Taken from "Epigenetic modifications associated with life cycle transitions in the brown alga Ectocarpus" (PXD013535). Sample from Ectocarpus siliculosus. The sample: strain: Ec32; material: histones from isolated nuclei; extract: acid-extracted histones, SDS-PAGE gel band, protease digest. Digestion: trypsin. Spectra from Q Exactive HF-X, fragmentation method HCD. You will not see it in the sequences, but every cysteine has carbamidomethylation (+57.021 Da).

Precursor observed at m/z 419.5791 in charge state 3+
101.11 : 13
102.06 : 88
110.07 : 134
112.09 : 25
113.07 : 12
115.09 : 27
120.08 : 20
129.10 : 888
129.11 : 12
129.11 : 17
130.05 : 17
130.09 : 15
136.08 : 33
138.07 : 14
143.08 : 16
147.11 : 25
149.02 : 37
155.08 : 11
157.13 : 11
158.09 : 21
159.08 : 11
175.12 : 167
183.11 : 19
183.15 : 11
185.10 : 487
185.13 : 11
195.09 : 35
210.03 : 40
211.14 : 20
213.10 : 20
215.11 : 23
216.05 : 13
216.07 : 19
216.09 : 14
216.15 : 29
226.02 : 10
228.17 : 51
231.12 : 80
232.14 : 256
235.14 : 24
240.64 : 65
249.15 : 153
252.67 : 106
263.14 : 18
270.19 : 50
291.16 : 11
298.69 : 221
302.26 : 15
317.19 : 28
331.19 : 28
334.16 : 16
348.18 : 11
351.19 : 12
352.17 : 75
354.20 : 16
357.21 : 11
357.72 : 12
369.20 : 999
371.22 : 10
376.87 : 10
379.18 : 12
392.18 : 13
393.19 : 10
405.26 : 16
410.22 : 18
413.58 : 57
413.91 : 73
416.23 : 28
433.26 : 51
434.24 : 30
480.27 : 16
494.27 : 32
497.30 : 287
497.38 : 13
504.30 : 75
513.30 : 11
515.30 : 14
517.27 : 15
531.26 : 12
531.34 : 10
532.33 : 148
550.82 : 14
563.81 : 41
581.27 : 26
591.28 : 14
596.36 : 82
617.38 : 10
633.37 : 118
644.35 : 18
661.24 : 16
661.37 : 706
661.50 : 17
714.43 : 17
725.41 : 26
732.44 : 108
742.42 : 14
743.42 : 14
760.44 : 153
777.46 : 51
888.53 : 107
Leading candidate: LRYVEVKHGR
Estimated probability: 99%
Modified residues: none | Share of listed intensity explained: 73% | Cleavages seen: 8 of 9 | Residues the ladder does not order: L1-R2
Ion assignments: immonium K at 101.11, immonium E at 102.06, immonium H at 110.07, immonium R-17 at 112.09, immonium R at 129.11, immonium Y at 136.08, y(1)-17 at 158.09, y(1) at 175.12, y(3)^2 at 185.10, HG internal at 195.09, y(2)-17 at 215.11, VK internal at 228.17, y(2) at 232.14, YV-28 internal at 235.14, y(4)-17^2 at 240.64, y(4)^2 at 249.15, YV internal at 263.14, b(2) at 270.19, y(5)^2 at 298.69, b(5)^2 at 331.19, y(3)-18 at 351.19, y(3)-17 at 352.17, y(6)-18^2 at 354.20, EVK internal at 357.21, y(3) at 369.20, YVE internal at 392.18, a(3) at 405.26, parent-18^3 at 413.58, parent-17^3 at 413.91, b(3)-17 at 416.23, b(3) at 433.26, y(4)-17 at 480.27, y(8)^2 at 494.27, y(4) at 497.30, b(8)-18^2 at 504.30, b(8)^2 at 513.30, b(4)-17 at 515.30, b(4) at 532.33, y(9)-17^2 at 563.81, y(5) at 596.36, a(5) at 633.37, b(5)-17 at 644.35, b(5) at 661.37, y(6) at 725.41, a(6) at 732.44, b(6)-18 at 742.42, b(6)-17 at 743.42, b(6) at 760.44, b(7) at 888.53